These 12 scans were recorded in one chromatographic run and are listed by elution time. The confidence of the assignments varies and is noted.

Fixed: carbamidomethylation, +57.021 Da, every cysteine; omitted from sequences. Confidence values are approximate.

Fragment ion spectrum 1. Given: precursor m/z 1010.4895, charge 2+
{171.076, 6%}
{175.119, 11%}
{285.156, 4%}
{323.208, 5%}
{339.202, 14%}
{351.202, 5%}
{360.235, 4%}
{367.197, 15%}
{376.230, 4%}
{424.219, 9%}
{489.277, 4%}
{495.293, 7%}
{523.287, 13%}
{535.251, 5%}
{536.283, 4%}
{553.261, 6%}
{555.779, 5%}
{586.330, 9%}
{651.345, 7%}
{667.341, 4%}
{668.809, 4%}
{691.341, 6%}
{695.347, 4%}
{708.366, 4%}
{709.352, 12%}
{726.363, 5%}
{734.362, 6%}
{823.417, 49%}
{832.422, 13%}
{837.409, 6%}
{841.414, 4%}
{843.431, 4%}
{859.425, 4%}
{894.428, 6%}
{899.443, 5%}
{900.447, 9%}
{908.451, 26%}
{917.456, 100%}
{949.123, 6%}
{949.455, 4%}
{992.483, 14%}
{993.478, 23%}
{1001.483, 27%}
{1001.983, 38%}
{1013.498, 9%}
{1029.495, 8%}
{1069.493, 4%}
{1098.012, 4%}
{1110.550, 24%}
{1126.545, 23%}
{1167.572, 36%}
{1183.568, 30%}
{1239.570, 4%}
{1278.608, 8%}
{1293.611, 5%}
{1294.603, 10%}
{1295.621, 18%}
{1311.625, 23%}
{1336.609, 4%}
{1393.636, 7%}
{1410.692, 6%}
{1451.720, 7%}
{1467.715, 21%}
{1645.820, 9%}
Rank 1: GEP[Oxidation]GPVGVQGP[Oxidation]P[Oxidation]GPAGEEGKR [medium]; alternatively GEP[Oxidation]GPVGVQGPP[Oxidation]GP[Oxidation]AGEEGKR [very low]
These differ only in where the modification sits.
Fragment ions (best match): internal-P[Oxidation]G (171.08), y1 (175.12), internal-GVQ (285.16), y3 (360.24), internal-P[Oxidation]GPV (367.20), internal-P[Oxidation]GPVG (424.22), y4 (489.28), internal-P[Oxidation]GPVGV (523.29), b6-H2O (535.25), b6 (553.26), b8-H2O (691.34), b8 (709.35), y15++ (734.36), y17-H2O++ (823.42), y17++ (832.42), b9 (837.41), y8 (843.43), b10 (894.43), y9 (900.45), y19-H2O++ (908.45), y19++ (917.46), precursor-H2O++ (1001.48), precursor-NH3++ (1001.98), y10 (1013.50), y11 (1126.55), y12 (1183.57), y13-H2O (1293.61), y13-NH3 (1294.60), y13 (1311.63), y14 (1410.69), y15 (1467.72), y17-H2O (1645.82)

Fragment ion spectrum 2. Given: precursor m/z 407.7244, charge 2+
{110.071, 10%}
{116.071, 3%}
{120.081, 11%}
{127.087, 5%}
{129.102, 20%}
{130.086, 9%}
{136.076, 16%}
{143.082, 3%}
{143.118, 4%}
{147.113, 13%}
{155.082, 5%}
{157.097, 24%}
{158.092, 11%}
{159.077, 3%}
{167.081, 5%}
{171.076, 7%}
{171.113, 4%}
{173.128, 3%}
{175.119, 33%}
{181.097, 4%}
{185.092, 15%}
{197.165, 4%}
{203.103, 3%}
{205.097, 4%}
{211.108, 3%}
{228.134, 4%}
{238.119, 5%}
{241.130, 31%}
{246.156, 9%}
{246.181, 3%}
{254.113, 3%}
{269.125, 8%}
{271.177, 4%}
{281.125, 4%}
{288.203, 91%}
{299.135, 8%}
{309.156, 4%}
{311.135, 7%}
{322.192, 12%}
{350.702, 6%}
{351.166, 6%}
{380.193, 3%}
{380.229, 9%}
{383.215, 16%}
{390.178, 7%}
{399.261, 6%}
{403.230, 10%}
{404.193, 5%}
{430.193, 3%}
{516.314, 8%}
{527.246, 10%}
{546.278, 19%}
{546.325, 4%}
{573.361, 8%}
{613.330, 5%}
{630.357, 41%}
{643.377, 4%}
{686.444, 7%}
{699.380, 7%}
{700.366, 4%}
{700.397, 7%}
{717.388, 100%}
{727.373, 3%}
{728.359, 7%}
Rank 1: PSNLDLR [high]
Source protein: Carbamoyl-phosphate synthase [ammonia], mitochondrial (CPS1, P31327); Protein's organism: Homo sapiens
Fragment ions: a2 (157.10), y1-NH3 (158.09), b2-H2O (167.08), y1 (175.12), b2 (185.09), internal-NL (228.13), y2-NH3 (271.18), b3-H2O (281.13), y2 (288.20), b3 (299.14), y3 (403.23), internal-SNLD (430.19), y4 (516.31), b5 (527.25), y5-NH3 (613.33), y5 (630.36), y6-H2O (699.38), y6-NH3 (700.37), y6 (717.39)

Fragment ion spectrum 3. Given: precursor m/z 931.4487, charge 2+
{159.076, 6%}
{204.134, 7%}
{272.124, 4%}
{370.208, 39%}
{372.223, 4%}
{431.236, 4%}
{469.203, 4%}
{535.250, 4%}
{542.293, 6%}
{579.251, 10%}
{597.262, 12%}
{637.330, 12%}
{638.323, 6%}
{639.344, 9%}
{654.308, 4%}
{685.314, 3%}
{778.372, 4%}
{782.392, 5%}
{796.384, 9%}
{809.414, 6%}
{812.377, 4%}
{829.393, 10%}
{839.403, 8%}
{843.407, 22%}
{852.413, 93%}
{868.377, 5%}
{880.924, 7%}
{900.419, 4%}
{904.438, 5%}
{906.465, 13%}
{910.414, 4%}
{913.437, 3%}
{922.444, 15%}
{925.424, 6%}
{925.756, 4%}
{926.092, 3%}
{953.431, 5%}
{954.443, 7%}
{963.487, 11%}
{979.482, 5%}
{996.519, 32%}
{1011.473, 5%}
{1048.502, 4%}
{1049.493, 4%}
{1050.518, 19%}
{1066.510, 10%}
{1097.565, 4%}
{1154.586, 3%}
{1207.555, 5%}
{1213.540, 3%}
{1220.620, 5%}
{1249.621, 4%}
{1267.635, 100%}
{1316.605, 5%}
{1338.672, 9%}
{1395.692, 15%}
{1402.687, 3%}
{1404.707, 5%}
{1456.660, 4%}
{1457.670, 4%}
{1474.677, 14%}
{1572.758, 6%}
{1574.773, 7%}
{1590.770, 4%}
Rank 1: TGP[Oxidation]P[Oxidation]GP[Oxidation]SGISGPP[Oxidation]GPP[Oxidation]GPAGK [medium]
Fragment ions: b2 (159.08), y2 (204.13), b3 (272.12), y4 (372.22), internal-PP[Oxidation]GPP[Oxidation]G (535.25), y6 (542.29), y7 (639.34), y9 (809.41), b9 (812.38), y19-H2O++ (843.41), y19++ (852.41), y20++ (880.92), y10 (906.47), precursor-H2O++ (922.44), y11 (963.49), y12 (1050.52), y14 (1220.62), y16-H2O (1402.69), y18-H2O (1572.76), y18 (1590.77)

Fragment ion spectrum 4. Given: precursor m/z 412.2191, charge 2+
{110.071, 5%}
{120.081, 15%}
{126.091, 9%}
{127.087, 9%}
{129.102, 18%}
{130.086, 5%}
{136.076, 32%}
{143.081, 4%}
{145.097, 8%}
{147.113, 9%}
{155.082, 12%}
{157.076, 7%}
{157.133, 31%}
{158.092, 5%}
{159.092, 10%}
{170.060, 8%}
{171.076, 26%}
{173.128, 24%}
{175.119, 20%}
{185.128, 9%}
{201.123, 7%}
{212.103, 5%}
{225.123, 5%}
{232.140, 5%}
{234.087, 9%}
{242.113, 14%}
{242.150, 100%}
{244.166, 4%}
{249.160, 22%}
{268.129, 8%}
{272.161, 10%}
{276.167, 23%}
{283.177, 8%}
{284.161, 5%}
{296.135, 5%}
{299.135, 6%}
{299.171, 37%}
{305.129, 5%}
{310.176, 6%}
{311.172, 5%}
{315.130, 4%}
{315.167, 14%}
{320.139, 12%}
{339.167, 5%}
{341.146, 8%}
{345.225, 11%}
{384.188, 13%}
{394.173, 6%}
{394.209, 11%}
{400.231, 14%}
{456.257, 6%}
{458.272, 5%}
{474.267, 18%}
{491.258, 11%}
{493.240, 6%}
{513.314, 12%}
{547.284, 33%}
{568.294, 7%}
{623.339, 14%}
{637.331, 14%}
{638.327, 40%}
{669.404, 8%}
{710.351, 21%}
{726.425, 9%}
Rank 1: IYGVDTR [medium]
Fragment ions: imm Y (136.08), y1-NH3 (158.09), y1 (175.12), a2 (249.16), y2 (276.17), y5 (547.28), y6 (710.35)

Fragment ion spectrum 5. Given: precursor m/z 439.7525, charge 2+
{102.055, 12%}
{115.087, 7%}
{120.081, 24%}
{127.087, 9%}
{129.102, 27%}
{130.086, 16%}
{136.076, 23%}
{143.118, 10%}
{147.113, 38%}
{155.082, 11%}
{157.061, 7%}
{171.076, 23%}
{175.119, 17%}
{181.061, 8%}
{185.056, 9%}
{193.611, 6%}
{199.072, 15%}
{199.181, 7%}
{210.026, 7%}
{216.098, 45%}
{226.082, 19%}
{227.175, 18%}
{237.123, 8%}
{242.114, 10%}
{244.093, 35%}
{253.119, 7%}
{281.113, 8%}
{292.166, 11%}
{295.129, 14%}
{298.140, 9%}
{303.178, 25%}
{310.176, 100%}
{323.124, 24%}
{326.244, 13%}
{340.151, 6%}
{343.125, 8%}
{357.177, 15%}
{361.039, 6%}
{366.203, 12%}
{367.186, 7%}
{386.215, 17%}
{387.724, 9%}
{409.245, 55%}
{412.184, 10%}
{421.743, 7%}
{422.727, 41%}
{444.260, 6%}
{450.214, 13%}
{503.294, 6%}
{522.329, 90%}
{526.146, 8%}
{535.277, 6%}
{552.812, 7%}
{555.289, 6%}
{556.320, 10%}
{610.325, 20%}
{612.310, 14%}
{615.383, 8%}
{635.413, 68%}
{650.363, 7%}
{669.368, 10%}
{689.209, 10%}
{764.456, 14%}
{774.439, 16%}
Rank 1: NELLVYK [high]
Source protein: Serum amyloid P-component (APCS, P02743); Protein's organism: Homo sapiens
Fragment ions: imm E (102.06), y1-H2O (129.10), y1-NH3 (130.09), imm Y (136.08), y1 (147.11), internal-LL-CO (199.18), a2 (216.10), b2-H2O (226.08), internal-LL (227.18), b2 (244.09), y2-H2O (292.17), y2 (310.18), internal-LLV (326.24), b3-NH3 (340.15), b3 (357.18), y3 (409.25), y4 (522.33), y5 (635.41), y6 (764.46)

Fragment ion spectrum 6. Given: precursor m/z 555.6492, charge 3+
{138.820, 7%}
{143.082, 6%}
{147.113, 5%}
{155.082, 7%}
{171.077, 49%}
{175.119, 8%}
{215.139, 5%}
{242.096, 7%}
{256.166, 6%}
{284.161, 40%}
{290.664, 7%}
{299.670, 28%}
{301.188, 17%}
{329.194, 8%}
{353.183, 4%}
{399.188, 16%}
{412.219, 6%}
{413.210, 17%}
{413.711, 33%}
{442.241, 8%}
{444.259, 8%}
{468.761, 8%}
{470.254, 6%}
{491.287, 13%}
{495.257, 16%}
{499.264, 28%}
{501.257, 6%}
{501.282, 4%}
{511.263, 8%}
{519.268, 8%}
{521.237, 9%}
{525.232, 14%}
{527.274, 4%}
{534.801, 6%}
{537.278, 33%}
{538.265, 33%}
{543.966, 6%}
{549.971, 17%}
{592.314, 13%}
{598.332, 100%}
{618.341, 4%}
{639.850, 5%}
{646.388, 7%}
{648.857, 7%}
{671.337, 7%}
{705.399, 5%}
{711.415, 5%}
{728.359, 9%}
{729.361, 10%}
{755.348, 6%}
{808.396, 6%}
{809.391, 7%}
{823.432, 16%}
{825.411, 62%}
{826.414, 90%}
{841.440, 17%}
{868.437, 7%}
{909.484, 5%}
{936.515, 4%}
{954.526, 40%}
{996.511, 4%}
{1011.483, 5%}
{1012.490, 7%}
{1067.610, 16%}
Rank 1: KGQ[Deamidated]GLTGPTLLPGTPAR [medium]
Fragment ions: y1 (175.12), y6-H2O++ (290.66), y6++ (299.67), internal-PGTP (353.18), b9-H2O++ (412.22), y4 (444.26), b10-H2O++ (468.76), y5 (501.28), precursor-NH3+++ (549.97), y6 (598.33), y7 (711.42), b9-H2O (823.43), b9 (841.44), b10-H2O (936.52), b10 (954.53), b11 (1067.61)

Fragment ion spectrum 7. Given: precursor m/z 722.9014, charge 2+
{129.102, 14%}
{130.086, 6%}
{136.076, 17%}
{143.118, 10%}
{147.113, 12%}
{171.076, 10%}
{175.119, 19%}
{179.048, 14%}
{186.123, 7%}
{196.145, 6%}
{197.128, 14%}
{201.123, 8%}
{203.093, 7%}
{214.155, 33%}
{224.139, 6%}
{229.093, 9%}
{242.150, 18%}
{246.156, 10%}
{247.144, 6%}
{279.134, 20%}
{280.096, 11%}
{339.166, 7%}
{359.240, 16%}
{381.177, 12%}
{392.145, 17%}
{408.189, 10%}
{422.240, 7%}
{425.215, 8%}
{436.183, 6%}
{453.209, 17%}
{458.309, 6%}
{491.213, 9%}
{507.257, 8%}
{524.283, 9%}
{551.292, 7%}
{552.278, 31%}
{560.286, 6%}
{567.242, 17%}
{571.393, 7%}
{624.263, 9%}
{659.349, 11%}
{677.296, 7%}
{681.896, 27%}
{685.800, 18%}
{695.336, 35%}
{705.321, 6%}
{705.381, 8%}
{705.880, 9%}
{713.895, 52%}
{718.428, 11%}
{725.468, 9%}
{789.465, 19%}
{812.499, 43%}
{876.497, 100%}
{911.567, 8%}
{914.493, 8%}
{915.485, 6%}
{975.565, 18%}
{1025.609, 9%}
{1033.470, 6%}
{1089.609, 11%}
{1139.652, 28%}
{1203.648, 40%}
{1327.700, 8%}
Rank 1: QINNVSAM[Oxidation]LVLAR [high]
Source protein: EGF-containing fibulin-like extracellular matrix protein 2 (EFEMP2, O95967); Protein's organism: Homo sapiens
Fragment ions: y1 (175.12), a2 (214.16), b2-H2O (224.14), internal-NN (229.09), b2 (242.15), y2 (246.16), b3-NH3 (339.17), y3 (359.24), b4-NH3 (453.21), y4 (458.31), b5-H2O (551.29), b5-NH3 (552.28), y5 (571.39), precursor-H2O++ (713.90), y6 (718.43), y7-CH4SO (725.47), y7 (789.47), y8-CH4SO (812.50), y8 (876.50), y9-CH4SO (911.57), y9 (975.57), y10-CH4SO (1025.61), y10 (1089.61), y11-CH4SO (1139.65), y11 (1203.65)

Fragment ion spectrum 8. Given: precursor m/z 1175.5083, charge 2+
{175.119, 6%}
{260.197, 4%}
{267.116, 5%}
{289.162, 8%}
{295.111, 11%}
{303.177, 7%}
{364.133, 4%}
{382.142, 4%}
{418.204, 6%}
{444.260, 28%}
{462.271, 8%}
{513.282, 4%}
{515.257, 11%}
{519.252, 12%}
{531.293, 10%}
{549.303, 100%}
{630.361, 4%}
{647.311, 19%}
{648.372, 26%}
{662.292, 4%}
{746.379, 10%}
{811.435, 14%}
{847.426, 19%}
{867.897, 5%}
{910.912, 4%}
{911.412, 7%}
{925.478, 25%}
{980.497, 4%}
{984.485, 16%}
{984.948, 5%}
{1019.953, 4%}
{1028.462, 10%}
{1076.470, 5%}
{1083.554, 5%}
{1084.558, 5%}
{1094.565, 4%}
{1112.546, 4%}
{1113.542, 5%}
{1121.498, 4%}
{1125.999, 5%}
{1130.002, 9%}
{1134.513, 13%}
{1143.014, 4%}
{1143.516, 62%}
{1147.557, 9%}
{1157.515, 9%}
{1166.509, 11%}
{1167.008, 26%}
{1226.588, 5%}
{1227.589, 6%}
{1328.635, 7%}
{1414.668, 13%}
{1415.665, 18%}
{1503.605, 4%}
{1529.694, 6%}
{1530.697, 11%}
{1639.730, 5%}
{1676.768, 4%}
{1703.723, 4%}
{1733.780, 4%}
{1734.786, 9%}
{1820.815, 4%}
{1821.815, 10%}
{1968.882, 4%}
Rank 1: M[Oxidation]FSFSGFDSTNQ[Deamidated]HTVQTENR [low]; alternatively M[Oxidation]FSFSGFDSTN[Deamidated]QHTVQTENR [low]
These differ only in where the modification sits.
Source protein: DnaJ homolog subfamily B member 9 (DNAJB9, Q9UBS3); Protein's organism: Homo sapiens
Fragment ions (best match): y1 (175.12), a2 (267.12), y2 (289.16), b2 (295.11), b3-H2O (364.13), b3 (382.14), y3 (418.20), y4 (519.25), y5 (647.31), y6 (746.38), y7 (847.43), y15++ (867.90), y16++ (911.41), y8 (984.49), y17++ (984.95), y18-NH3++ (1019.95), y18++ (1028.46), y9 (1113.54), precursor-CH4SO++ (1143.52), precursor-H2O++ (1166.51), precursor-NH3++ (1167.01), y10 (1227.59), y11 (1328.64), y12 (1415.67), b13 (1503.61), y13 (1530.70), b15 (1703.72), y15 (1734.79), y16 (1821.82), y17 (1968.88)

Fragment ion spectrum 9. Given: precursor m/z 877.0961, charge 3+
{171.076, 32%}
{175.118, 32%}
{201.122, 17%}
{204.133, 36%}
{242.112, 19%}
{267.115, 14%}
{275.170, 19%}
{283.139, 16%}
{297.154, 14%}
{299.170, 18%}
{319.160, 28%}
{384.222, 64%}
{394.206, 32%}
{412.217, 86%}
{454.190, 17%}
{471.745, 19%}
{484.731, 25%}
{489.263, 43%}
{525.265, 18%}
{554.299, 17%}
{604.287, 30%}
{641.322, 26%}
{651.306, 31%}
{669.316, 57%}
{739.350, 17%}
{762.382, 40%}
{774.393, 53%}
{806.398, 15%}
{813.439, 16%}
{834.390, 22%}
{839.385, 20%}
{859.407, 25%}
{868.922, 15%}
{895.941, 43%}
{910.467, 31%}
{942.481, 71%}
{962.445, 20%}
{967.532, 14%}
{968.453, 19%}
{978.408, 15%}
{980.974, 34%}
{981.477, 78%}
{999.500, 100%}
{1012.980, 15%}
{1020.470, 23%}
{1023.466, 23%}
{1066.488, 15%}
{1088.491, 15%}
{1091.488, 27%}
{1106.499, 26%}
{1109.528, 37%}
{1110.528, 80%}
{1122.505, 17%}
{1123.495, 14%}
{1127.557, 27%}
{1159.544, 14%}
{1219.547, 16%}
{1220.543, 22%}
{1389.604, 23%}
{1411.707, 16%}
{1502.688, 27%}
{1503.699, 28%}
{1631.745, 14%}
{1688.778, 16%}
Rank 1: GPSGLP[Oxidation]GSP[Oxidation]GPP[Oxidation]GP[Oxidation]P[Oxidation]GIQGPAGLDGLDGK [medium]
Fragment ions: internal-P[Oxidation]G (171.08), y2 (204.13), b3 (242.11), internal-QGP (283.14), internal-GIQ (299.17), y3 (319.16), a5 (384.22), b5-H2O (394.21), b5 (412.22), internal-P[Oxidation]GP[Oxidation]P[Oxidation]G (454.19), y10++ (471.75), y5 (489.26), b6 (525.27), y6 (604.29), a8 (641.32), b8-H2O (651.31), b8 (669.32), y16++ (762.38), y8 (774.39), b10 (839.39), y19++ (895.94), y10 (942.48), y21++ (980.97), y11-H2O (981.48), y11 (999.50), b13-H2O (1088.49), b13 (1106.50), y24++ (1109.53), y12-NH3 (1110.53), y12 (1127.56), b14 (1219.55), b14 13C (1220.54), b16 (1389.60), b17 (1502.69), b17 13C (1503.70)

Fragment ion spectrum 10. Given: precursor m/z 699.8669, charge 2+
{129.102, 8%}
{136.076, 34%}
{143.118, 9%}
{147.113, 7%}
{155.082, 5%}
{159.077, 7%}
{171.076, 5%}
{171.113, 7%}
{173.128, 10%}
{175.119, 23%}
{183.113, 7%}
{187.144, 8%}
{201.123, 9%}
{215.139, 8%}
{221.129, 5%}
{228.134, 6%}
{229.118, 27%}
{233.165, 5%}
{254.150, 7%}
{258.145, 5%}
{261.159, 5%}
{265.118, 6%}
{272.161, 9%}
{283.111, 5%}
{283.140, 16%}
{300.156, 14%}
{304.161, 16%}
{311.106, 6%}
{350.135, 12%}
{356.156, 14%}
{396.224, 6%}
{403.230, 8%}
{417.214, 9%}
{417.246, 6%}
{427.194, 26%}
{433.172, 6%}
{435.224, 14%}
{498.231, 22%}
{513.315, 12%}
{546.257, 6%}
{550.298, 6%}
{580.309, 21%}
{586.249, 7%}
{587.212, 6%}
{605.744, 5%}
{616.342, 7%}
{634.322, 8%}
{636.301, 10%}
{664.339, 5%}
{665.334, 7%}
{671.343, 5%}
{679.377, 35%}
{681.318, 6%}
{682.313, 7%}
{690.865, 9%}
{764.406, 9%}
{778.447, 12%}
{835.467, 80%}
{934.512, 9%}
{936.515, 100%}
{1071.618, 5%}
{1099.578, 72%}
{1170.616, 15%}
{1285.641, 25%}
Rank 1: LN[Deamidated]AYTGVVYLQ[Deamidated]R [high]
Source protein: Fibulin-2 (FBLN2, P98095); Protein's organism: Homo sapiens
Fragment ions: imm Y (136.08), internal-TG (159.08), y1 (175.12), a2 (201.12), b2 (229.12), internal-TGV (258.15), internal-YT (265.12), a3 (272.16), b3 (300.16), y2 (304.16), internal-N[Deamidated]AY (350.14), y3 (417.25), b5-H2O (546.26), y9++ (550.30), y4 (580.31), y11-H2O++ (634.32), y5 (679.38), precursor-H2O++ (690.87), y6 (778.45), y7 (835.47), y8 (936.52), y9 (1099.58), y10 (1170.62), y11 (1285.64)

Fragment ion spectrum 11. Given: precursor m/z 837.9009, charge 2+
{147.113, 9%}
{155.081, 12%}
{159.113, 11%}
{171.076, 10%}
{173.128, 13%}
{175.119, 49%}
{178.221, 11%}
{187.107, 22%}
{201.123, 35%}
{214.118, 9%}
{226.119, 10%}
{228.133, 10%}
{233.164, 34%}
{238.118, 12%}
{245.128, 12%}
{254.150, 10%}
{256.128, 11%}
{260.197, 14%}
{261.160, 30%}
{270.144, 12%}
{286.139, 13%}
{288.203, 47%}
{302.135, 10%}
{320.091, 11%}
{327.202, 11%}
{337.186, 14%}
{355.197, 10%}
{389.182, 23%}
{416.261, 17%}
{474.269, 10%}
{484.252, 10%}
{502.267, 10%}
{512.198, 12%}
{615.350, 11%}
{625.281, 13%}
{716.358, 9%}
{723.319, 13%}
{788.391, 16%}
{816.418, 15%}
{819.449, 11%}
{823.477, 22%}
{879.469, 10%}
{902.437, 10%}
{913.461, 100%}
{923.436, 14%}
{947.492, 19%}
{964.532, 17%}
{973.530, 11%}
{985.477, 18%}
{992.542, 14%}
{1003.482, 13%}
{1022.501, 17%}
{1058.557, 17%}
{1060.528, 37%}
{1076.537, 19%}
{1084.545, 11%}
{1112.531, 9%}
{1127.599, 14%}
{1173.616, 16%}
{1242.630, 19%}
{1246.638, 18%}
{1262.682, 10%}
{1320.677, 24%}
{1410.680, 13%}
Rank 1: DIGM[Oxidation]DYDYALLELK [medium]
Fragment ions: y1 (147.11), a2 (201.12), y2 (260.20), b3 (286.14), y8 (964.53), y9 (1127.60), y10 (1242.63)

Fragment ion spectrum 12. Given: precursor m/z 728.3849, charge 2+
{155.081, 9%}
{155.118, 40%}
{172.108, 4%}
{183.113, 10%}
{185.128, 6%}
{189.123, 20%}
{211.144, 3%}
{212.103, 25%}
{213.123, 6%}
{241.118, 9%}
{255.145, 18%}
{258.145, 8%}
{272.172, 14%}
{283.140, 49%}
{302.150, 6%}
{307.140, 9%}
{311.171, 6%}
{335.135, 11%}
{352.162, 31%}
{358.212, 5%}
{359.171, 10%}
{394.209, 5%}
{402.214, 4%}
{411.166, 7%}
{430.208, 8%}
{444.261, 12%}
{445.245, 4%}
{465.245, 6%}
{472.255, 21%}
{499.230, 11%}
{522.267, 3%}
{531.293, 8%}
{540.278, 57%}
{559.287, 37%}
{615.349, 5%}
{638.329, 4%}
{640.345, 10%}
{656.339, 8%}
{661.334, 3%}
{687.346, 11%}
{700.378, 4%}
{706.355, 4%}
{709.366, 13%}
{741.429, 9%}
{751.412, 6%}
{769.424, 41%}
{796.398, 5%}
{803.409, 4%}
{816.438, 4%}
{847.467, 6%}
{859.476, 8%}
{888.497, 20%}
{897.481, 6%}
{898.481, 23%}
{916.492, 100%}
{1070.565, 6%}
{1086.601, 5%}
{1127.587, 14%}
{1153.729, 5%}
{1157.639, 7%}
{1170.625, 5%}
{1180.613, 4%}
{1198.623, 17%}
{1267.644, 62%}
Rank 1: no confident match

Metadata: The biological source of the sample is Homo sapiens. The study characterizes the extracellular matrix of primary liver cancers (hepatocellular carcinoma and cholangiocarcinoma) by decellularizing tumor and adjacent liver tissue and profiling the matrix proteome, alongside mechanical testing. Tumor and adjacent non-tumor matrix scaffolds from patients were analyzed by label-free proteomics, some with repeat injections. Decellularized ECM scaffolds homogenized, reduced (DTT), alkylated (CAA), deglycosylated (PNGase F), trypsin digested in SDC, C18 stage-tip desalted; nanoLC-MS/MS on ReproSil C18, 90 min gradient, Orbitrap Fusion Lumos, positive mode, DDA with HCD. Cleaved with trypsin. Acquisition: HCD on Orbitrap Fusion Lumos.